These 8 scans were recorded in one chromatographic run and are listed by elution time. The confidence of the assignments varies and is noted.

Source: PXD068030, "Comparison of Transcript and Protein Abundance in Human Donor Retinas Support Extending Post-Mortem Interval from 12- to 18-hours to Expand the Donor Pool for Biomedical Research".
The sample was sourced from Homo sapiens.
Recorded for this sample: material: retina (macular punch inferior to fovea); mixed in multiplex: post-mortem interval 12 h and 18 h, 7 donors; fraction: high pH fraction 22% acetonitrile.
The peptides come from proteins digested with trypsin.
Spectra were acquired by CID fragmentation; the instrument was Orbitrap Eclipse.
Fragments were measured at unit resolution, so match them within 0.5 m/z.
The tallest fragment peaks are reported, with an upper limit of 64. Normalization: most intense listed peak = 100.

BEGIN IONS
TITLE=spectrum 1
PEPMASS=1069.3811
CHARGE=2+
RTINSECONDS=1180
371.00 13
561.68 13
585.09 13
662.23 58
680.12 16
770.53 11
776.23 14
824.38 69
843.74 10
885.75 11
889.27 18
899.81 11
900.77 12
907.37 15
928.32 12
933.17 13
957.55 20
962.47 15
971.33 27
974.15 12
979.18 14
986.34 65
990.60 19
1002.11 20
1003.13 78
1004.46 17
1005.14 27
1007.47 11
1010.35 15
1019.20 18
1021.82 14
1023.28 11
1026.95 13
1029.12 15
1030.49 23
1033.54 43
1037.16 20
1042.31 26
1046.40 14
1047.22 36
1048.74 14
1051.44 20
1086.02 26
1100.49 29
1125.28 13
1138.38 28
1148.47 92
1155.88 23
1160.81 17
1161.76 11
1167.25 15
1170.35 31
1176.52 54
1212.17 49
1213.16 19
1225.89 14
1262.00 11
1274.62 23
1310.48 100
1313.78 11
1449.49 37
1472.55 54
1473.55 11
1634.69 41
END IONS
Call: no peptide assigned

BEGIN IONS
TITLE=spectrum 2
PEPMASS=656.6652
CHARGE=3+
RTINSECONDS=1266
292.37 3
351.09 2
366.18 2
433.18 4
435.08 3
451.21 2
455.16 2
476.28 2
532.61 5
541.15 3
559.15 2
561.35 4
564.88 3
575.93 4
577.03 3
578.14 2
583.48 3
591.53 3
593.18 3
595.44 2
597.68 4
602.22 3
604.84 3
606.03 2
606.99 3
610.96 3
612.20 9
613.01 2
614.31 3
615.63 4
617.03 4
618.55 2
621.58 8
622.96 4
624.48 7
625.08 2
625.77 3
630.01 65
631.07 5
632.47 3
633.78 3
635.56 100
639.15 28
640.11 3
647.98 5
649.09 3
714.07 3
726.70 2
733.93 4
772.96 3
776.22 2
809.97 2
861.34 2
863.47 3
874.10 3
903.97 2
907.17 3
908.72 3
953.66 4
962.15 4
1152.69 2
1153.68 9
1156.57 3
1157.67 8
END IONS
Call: unknown

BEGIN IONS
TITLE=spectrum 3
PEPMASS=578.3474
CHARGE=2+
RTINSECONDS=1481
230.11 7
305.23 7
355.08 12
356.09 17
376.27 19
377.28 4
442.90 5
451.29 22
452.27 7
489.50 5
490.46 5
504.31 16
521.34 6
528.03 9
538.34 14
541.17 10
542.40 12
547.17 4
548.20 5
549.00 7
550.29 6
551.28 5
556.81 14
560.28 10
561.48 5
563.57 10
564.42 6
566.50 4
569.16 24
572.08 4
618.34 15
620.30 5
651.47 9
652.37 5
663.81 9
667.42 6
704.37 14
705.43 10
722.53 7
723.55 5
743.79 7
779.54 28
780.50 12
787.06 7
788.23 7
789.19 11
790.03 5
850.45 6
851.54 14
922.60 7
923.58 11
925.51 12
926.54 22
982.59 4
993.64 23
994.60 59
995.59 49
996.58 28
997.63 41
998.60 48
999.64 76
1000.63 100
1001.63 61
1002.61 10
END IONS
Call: no peptide assigned

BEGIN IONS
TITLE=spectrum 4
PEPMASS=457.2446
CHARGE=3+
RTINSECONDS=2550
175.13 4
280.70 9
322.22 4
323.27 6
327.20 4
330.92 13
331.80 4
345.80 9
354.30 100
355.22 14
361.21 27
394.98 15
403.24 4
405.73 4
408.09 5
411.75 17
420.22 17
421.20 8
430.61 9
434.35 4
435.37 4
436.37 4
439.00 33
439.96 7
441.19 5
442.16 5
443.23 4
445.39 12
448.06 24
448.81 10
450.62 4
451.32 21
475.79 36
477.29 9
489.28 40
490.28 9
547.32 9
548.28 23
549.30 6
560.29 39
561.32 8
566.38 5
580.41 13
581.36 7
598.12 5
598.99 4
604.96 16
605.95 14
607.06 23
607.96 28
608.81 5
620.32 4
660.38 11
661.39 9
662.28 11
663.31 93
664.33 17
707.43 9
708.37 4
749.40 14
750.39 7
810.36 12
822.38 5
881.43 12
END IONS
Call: [TMTpro]-QQFWDSVR [about even]
Identified fragments:
| m/z | ion |
|---|---|
| 175.13 | y1 +R |
| 361.21 | y3 +SV |
| 662.28 | y5 +WD |
| 448.06 | b4^2 |
| 439.00 | b4-18^2 |
| 451.32 | parent-18^3 |

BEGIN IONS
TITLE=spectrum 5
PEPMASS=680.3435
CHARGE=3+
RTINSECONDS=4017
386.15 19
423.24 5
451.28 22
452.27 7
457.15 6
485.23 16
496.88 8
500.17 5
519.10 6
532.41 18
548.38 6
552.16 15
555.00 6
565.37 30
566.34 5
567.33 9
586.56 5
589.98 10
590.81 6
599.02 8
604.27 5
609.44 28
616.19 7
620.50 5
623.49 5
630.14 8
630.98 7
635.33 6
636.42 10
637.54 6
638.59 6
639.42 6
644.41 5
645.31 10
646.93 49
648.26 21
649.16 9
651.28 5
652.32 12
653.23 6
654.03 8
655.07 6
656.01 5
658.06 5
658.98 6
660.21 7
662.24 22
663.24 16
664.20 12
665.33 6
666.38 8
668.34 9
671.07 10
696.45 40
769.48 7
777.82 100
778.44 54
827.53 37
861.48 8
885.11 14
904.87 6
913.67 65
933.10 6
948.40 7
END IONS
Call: unidentified

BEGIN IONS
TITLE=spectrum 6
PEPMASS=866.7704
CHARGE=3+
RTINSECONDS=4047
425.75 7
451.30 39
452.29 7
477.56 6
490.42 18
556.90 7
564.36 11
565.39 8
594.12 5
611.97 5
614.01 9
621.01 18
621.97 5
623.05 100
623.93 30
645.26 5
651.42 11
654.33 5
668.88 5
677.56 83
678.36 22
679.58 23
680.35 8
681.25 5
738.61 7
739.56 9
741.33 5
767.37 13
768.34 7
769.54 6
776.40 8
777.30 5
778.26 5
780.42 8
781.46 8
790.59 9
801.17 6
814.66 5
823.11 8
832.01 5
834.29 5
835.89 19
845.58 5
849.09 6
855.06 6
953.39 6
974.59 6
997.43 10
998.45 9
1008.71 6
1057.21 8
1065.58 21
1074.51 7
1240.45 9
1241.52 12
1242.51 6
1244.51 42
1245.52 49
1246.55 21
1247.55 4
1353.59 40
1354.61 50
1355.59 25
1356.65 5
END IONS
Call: none found

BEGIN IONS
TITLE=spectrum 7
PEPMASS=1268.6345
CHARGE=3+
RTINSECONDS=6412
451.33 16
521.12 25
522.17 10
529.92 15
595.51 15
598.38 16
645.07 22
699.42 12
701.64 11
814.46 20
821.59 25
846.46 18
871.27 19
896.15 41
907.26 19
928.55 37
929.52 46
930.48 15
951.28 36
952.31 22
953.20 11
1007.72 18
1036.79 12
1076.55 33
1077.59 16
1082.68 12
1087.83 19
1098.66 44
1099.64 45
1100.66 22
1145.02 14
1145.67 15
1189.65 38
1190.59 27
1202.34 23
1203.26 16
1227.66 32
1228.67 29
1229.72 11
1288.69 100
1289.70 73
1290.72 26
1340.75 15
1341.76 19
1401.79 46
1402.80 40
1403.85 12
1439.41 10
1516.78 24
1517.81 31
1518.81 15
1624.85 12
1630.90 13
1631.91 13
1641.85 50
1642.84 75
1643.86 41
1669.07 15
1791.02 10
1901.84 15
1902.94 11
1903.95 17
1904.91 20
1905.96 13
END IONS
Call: not identified

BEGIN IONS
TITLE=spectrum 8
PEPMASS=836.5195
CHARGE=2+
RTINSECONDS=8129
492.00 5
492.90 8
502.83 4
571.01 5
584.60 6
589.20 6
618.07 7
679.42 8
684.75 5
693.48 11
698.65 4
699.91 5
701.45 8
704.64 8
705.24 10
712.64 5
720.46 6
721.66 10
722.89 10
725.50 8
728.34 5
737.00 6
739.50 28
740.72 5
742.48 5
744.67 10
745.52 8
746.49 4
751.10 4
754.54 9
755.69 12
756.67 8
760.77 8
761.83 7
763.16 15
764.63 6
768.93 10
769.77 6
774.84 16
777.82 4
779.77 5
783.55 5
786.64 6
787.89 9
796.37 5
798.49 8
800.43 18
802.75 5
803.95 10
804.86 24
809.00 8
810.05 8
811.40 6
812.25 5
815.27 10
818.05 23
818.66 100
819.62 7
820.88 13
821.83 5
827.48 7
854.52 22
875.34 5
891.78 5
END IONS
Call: unassigned